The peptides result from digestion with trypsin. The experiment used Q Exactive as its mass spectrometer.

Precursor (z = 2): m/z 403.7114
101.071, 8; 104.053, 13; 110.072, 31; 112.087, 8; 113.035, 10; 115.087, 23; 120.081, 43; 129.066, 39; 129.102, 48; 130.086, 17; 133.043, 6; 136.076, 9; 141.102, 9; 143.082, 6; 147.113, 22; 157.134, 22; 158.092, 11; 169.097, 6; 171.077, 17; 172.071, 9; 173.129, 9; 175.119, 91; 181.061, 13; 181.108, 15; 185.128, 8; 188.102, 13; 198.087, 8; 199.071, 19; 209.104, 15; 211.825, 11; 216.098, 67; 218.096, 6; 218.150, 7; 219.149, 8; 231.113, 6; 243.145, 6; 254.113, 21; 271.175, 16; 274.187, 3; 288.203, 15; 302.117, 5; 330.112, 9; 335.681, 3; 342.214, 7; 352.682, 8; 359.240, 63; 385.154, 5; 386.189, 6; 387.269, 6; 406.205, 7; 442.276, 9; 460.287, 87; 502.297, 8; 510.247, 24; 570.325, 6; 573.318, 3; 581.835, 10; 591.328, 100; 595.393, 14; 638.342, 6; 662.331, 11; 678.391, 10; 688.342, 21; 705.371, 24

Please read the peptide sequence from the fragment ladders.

Precursor: m/z 403.7114; charge: 2+; neutral mass: 805.408 Da.

y ladder as read from the C-terminus, with water plus a proton (19.018) as the base:
y1 175.119: +156.101 = R
y2 288.203: +113.084 = L/I
y3 359.240: +71.037 = A
y4 460.287: +101.047 = T
y5 591.328: +131.041 = M
y6 705.371: +114.043 = N
Spacing between the final y ion and MH+: 101.04 = T

Answer: the peptide is TNMTAIR, with calculated mass 805.412 Da. Caveat: nothing in these steps tells L from I.

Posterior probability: 99%
Peaks accounted for: 175.12 -> y1, 288.20 -> y2, 359.24 -> y3, 460.29 -> y4, 591.33 -> y5, 705.37 -> y6, 216.10 -> b2, 158.09 -> y1-NH3, 271.18 -> y2-NH3, 342.21 -> y3-NH3, 442.28 -> y4-H2O, 573.32 -> y5-H2O, 688.34 -> y6-NH3, 198.09 -> b2-H2O, 199.07 -> b2-NH3, 330.11 -> b3-NH3, 188.10 -> a2, 157.13 -> int. AI-CO, 185.13 -> int. AI, 104.05 -> immonium M, 112.09 -> immonium R-NH3